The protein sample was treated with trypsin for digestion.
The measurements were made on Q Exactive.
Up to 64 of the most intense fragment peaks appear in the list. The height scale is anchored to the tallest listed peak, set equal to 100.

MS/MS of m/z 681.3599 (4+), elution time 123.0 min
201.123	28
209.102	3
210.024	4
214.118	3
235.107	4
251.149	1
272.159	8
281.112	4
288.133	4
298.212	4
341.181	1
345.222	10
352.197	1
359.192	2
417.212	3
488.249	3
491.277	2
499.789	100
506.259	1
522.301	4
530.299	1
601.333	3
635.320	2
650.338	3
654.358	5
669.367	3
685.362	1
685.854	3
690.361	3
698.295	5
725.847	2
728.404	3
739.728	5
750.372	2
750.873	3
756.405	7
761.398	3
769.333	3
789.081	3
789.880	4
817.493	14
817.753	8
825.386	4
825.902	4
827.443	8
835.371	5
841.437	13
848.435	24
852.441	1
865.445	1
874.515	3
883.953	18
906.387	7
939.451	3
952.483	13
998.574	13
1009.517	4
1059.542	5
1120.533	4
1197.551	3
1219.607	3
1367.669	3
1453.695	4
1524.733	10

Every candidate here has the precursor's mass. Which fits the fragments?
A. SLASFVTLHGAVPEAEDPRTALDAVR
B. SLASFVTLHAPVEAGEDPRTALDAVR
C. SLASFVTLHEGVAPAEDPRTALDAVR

Selected: B, SLASFVTLHAPVEAGEDPRTALDAVR.

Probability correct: 99%
Assigned peaks: 345.222 = y3 | 998.574 = y9 | 499.789 = y9^2+ | 650.338 = y12^2+ | 685.854 = y13^2+ | 750.372 = y14^2+ | 848.435 = y16^2+ | 883.953 = y17^2+ | 952.483 = y18^2+ | 635.320 = y18^3+ | 1059.542 = y20^2+ | 739.728 = y21^3+ | 817.753 = y23^3+ | 841.437 = y24^3+ | 201.123 = b2 | 272.159 = b3 | 359.192 = b4 | 506.259 = b5 | 491.277 = y9-NH3^2+ | 341.181 = b4-H2O | 488.249 = b5-H2O | 209.102 = int(HA) | 235.107 = int(SF) | 251.149 = int(LH) | 352.197 = int(TLH) | 654.358 = int(PRTALD) | 750.873 = y14^2+ iso1